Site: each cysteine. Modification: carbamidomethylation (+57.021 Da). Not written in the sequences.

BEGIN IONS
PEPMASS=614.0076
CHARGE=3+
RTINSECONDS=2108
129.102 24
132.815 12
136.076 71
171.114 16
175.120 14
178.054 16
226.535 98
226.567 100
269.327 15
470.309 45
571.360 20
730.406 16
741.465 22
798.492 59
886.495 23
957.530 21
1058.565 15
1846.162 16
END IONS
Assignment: KHNITPTSYGGLTPVVR (confidence 90%)
Error: +0.4 ppm
Intensity explained: 38%
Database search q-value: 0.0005
From protein: NADP-dependent oxidoreductase domain-containing protein (FOMPIDRAFT_1024563, S8DZX5)
Location: 181-197
Measured neutral mass: 1839.001 Da
Assigned peaks: 136.076 -> imm Y, 175.120 -> y1, 470.309 -> y4, 571.360 -> y5, 741.465 -> y7, 798.492 -> y8

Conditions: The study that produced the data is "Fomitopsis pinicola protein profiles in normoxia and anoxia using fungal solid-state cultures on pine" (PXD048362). The analysed material came from Fomitopsis pinicola. Digestion of the proteins employed trypsin. Instrument: Orbitrap Exploris 480.